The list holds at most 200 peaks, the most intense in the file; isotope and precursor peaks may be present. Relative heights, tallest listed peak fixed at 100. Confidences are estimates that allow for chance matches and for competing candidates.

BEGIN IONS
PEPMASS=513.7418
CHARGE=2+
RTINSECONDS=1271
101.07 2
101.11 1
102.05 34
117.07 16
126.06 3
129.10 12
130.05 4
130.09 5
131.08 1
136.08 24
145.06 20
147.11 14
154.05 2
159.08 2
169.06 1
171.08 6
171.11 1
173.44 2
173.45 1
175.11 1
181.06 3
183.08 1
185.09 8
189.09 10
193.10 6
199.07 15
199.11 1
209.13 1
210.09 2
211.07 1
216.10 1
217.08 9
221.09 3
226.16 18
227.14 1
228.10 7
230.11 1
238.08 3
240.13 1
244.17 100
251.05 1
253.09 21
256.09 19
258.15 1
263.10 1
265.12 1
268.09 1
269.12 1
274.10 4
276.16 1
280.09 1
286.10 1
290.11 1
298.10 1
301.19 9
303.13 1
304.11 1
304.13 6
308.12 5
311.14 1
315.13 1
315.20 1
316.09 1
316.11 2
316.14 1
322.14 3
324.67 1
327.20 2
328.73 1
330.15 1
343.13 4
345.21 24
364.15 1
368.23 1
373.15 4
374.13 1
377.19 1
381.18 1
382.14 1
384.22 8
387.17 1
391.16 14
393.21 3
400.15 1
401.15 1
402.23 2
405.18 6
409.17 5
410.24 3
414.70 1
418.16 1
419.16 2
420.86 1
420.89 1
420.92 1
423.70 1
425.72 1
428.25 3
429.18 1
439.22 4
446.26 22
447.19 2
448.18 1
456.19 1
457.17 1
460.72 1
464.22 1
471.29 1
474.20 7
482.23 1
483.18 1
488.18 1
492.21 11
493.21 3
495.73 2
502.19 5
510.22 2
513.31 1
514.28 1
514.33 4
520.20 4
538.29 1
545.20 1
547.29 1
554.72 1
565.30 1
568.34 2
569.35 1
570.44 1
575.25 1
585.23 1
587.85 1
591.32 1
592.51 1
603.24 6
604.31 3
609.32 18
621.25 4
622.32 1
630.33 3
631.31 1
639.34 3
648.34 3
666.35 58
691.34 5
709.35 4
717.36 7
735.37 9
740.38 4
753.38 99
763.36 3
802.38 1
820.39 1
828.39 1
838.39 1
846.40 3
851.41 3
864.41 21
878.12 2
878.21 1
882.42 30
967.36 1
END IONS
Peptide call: GSESGYTTPK, 0.99
Modified residues: none | Formula: C43H67N11O18 | Theoretical neutral mass: 1025.4666 Da | Mass error: +2.4 ppm | Bond coverage: 8 of 9 | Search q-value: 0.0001 | Source protein: FMR1-interacting protein NUFIP2 (NUFIP2, Q7Z417) | Position in protein: 213-222 | Organism: Homo sapiens | Measured neutral mass: 1025.469 Da
Peak annotations: 147.11 [y1], 244.17 [y2], 345.21 [y3], 446.26 [y4], 609.32 [y5], 666.35 [y6], 753.38 [y7], 377.19 [y7^2], 882.42 [y8], 145.06 [b2], 274.10 [b3], 418.16 [b5], 129.10 [y1-H2O], 130.09 [y1-NH3], 226.16 [y2-H2O], 227.14 [y2-NH3], 327.20 [y3-H2O], 428.25 [y4-H2O], 591.32 [y5-H2O], 648.34 [y6-H2O], 324.67 [y6-H2O^2], 735.37 [y7-H2O], 864.41 [y8-H2O], 256.09 [b3-H2O], 343.13 [b4-H2O], 400.15 [b5-H2O], 117.07 [a2], 171.11 [internal TP-CO], 189.09 [internal SE-CO], 193.10 [internal GY-CO], 199.07 [internal SE-H2O], 199.11 [internal TP], 217.08 [internal SE], 221.09 [internal GY], 265.12 [internal YT], 286.10 [internal SES-H2O], 290.11 [internal SGY-H2O], 304.11 [internal SES], 304.13 [internal GYT-H2O], 308.12 [internal SGY], 322.14 [internal GYT], 409.17 [internal SGYT], 101.11 [immonium K], 102.05 [immonium E], 136.08 [immonium Y], 401.15 [b5-H2O 13C]

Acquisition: Material from Homo sapiens was analysed. Peptides analyzed as is, no protease digest. Data acquired on Orbitrap Fusion.